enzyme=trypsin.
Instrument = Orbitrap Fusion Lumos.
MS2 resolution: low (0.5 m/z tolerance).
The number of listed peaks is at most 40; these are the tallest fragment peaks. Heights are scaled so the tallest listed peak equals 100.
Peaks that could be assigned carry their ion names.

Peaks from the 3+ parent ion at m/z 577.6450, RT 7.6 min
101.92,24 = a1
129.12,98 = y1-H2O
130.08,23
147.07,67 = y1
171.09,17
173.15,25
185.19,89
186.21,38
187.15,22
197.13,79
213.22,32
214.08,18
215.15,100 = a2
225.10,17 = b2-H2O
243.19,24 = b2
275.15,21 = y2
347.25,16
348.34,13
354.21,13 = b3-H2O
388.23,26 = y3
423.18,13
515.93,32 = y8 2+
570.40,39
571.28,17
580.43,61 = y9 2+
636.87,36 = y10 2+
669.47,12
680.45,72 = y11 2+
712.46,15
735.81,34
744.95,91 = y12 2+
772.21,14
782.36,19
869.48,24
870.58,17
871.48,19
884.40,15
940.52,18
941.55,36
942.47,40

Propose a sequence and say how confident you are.
  EIESLEEERLDLKK [0.99]

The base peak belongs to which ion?
The peak at m/z 215.15 is assigned to a2, which represents the first 2 residues (EI), charge 1+, minus CO.

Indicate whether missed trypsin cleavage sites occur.
It contains 2, located after R9 and K13.